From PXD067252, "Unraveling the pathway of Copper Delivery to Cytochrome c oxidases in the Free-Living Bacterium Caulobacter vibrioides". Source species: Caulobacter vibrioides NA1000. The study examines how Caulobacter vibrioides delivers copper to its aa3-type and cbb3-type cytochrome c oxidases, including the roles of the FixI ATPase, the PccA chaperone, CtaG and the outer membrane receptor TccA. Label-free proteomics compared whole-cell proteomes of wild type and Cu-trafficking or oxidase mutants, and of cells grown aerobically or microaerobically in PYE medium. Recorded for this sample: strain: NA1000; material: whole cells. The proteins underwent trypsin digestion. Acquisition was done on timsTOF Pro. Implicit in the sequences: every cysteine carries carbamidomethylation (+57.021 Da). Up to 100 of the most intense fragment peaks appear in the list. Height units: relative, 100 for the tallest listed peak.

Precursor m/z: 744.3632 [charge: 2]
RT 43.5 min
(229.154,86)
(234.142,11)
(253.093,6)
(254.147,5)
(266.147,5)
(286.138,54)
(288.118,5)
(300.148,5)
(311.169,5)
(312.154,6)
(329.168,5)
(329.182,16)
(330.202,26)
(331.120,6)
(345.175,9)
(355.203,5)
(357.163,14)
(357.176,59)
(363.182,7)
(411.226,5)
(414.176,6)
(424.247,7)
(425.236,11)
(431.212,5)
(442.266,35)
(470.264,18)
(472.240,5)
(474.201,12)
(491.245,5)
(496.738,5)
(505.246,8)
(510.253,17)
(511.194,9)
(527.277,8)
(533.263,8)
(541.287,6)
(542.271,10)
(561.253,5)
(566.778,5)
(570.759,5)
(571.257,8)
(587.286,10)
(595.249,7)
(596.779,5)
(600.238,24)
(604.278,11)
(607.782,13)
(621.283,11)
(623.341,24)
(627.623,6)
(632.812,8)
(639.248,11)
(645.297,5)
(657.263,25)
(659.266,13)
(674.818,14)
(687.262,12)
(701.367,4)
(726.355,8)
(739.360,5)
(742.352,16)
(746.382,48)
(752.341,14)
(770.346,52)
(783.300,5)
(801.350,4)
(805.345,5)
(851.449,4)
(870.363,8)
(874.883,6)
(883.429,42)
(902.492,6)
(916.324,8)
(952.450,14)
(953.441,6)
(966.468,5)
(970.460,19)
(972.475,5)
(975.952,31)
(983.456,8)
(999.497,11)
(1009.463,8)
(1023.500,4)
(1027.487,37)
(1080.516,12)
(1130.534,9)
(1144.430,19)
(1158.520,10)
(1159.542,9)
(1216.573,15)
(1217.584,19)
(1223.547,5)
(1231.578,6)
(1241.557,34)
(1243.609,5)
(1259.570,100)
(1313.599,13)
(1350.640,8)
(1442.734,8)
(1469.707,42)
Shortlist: {"EFHDAGLLSGMTPL": "99%"}
PTMs: none; Elemental formula: C66H102N16O21S; Monoisotopic mass: 1486.7126 Da; Mass error: -0.5 ppm; Intensity explained: 44%; Bonds covered: 9 of 13; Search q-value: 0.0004; Protein: Conserved hypothetical cytosolic protein (CCNA_01139, A0A0H3C6K4); Protein's organism: Caulobacter vibrioides; Neutral mass: 1486.712 Da; Stretches of unproven order: E1-H3, D4-A5, P13-L14
Ion assignments: y2 = 229.15 | y3 = 330.20 | internal DAGL = 357.18 | b3 = 414.18 | b4-H2O = 511.19 | b11-H2O^2+ = 570.76 | y6-H2O = 587.29 | b5 = 600.24 | b12-H2O^2+ = 621.28 | b6-H2O = 639.25 | b6 = 657.26 | a7 = 742.35 | b7-H2O = 752.34 | b7 = 770.35 | b8 = 883.43 | b9-H2O = 952.45 | b9 = 970.46 | b10-H2O = 1009.46 | b10 = 1027.49 | a11 = 1130.53 | b11 = 1158.52 | a12 = 1231.58 | b12-H2O = 1241.56 | b12 = 1259.57